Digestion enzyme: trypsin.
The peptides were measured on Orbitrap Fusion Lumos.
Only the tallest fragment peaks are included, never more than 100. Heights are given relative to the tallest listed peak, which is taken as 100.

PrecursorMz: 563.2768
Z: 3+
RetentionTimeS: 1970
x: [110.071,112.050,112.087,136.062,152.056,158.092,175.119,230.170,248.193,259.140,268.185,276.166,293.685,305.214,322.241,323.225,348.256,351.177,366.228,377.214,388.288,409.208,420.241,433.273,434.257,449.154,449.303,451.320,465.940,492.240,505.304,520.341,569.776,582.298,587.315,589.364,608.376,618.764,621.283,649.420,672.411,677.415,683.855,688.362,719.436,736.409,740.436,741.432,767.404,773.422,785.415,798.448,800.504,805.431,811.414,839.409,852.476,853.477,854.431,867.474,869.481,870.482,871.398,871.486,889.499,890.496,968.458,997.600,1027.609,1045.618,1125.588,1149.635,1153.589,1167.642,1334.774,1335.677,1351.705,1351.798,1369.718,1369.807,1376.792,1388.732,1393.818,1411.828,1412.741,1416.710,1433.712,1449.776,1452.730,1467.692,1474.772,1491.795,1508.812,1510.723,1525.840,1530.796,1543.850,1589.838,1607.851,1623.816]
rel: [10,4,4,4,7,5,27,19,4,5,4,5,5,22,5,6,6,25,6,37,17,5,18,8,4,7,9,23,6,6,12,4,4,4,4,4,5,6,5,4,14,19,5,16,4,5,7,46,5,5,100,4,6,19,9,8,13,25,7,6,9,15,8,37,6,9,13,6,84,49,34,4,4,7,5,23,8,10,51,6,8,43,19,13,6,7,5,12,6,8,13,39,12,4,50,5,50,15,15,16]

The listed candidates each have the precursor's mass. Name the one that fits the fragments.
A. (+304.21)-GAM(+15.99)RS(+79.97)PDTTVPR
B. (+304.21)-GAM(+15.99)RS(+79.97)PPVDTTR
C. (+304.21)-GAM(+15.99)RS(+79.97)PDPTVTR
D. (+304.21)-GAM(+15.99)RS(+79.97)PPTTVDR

Candidate B: (+304.21)-GAM(+15.99)RS(+79.97)PPVDTTR. Tally of matched b and y ions: 5 for A, 8 for B, 6 for C and 5 for D.

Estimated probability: 99%
Annotated peaks: 785.415 (y7); 377.214 (y3); 175.119 (y1); 305.214 (cleaved tag); 805.431 (b5-H3PO4); 688.362 (y6); 672.411 (b4-CH4SO); 839.409 (b5-CH4SO); 433.273 (b2); 854.431 (y8-H3PO4); 492.240 (y4); 276.166 (y2); 767.404 (y7-H2O); 259.140 (y2-NH3); 158.092 (y1-NH3); 736.409 (b4); 112.087 (immonium R-NH3)